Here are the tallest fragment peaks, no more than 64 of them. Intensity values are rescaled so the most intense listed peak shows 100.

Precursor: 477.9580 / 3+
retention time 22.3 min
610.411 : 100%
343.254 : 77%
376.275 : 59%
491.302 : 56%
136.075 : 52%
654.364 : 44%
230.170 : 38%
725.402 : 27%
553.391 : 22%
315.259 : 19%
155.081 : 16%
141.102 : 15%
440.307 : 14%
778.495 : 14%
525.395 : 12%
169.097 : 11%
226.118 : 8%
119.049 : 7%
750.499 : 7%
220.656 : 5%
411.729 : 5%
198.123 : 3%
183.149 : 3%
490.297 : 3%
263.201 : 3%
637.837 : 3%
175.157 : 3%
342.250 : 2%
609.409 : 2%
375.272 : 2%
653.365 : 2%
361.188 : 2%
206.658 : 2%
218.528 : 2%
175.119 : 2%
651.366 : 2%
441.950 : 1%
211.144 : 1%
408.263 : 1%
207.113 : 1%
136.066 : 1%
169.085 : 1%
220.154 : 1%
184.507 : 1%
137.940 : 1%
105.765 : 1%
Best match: [+229.1629]-LPIGPAYDK[+229.1629]
Estimated probability: 99%
Also possible: none found
Molecular formula: C62[13C]8H112N12[15N]2O17
Precursor error: -1.2 ppm
Explained intensity: 91%
Bonds covered: 8 of 8
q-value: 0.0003
Protein: Probable cytosol aminopeptidase (pepA, A0A5P6NDS8)
What each peak is: 136.075 (imm(Y)), 141.102 (int. PA-28), 155.081 (int. GP), 169.097 (int. PA), 183.149 (int. PI-28), 211.144 (int. PI), 226.118 (int. GPA), 230.170 (tag ion), 315.259 (a1), 343.254 (b1), 376.275 (y1), 411.729 (y5^2), 440.307 (b2), 491.302 (y2), 525.395 (a3), 553.391 (b3), 610.411 (b4), 654.364 (y3), 725.402 (y4), 778.495 (b6)

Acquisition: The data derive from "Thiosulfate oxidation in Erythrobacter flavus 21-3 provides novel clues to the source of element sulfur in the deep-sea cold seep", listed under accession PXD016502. Organism(s): Qipengyuania flava. The sample: strain: 21-3; genome: CP032228; material: cells; genotype: wild type; medium: 2216E marine broth in artificial seawater. Peptides were generated by digestion with trypsin. The measurements used Q Exactive Plus as the mass spectrometer and HCD for fragmentation.